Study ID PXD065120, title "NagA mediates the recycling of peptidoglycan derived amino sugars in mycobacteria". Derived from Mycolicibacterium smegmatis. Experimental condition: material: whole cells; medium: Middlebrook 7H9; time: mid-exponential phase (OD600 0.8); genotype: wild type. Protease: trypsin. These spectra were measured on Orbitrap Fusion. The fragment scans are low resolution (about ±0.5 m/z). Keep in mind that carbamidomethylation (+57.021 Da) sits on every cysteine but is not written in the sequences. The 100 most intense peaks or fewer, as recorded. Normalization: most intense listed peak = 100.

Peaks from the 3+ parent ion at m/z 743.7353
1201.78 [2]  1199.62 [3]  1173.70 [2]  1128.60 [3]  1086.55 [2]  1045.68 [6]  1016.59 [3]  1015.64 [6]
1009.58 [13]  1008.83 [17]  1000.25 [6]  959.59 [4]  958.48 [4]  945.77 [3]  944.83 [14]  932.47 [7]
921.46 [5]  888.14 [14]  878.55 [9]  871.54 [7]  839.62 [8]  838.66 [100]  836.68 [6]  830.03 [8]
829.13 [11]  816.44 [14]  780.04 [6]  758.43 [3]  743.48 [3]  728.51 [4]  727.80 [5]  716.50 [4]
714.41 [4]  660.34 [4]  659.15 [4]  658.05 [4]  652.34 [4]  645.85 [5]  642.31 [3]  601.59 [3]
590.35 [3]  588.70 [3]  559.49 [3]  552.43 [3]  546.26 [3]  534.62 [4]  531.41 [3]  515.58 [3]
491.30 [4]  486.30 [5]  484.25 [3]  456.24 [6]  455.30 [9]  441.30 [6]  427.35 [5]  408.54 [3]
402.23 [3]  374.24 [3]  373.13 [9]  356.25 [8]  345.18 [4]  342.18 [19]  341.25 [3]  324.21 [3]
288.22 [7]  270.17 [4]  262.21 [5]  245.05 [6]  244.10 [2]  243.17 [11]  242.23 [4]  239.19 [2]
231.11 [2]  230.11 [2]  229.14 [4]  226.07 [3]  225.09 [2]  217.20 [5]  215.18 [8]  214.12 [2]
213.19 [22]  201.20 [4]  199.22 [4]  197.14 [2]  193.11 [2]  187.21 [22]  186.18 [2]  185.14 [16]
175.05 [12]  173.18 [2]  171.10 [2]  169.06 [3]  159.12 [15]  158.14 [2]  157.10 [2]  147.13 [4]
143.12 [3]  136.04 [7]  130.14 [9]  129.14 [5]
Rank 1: VLELVPFQLSTADGVEEARR
ID confidence: confident
Modified residues: none
Molecular formula: C98H161N27O32
Calculated mass: 2228.1801 Da
Error: +1.8 ppm
Source protein: Lipase LipH (MSMEI_2983, I7G175)
Protein positions: 17-36
Observed mass: 2228.184 Da
Residues the ladder does not order: V1-L2, P6-F7, L9-S10, T11-D13, G14-E17, A18-R19
Marked peaks:
- y_1, 175.05
- a_2, 185.14
- b_2, 213.19
- b_3-H2O, 324.21
- b_3, 342.18
- y_3, 402.23
- b_4, 455.30
- y_10^2, 552.43
- y_5-H2O, 642.31
- y_12^2, 652.34
- y_13^2, 716.50
- y_7, 816.44
- y_15^2, 838.66
- y_16^2, 888.14
- y_17^2, 944.83
- y_18^2, 1008.83